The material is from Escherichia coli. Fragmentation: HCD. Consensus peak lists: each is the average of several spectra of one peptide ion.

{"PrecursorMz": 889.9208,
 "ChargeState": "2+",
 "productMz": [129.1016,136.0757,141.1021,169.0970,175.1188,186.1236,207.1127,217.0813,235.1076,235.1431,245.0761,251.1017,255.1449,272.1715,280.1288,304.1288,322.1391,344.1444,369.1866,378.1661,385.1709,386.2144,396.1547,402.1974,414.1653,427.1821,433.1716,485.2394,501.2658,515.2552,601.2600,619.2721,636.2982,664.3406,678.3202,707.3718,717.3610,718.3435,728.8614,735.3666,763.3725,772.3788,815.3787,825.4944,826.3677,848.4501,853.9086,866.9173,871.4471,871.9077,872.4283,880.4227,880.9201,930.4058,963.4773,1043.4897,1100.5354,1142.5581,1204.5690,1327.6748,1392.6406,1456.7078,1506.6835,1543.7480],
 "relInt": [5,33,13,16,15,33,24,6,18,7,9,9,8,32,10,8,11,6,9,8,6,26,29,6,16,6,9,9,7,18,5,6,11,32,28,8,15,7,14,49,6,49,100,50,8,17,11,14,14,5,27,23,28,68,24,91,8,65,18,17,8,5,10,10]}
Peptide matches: {"AYSEK[+58.0055]VIDHYENPR": "99%"}
Calculated mass: 1777.8271 Da
Bonds covered: 11 of 13
Species: Escherichia coli
Residues the ladder does not order: A1-Y2, E4-K5
Peak annotations: Y immonium = 136.0757, y1 = 175.1188, a2 = 207.1127, internal-SE = 217.0813, b2 = 235.1076, internal-YS = 251.1017, y2-NH3 = 255.1449, y2 = 272.1715, b3-H2O = 304.1288, b3 = 322.1391, y3-NH3 = 369.1866, y3 = 386.2144, b4-H2O = 433.1716, y4 = 515.2552, b5-H2O = 619.2721, y5 = 678.3202, b6-H2O = 718.3435, y6 = 815.3787, parent-H2O^2 = 880.9201, y7 = 930.4058, y8 = 1043.4897, y9 = 1142.5581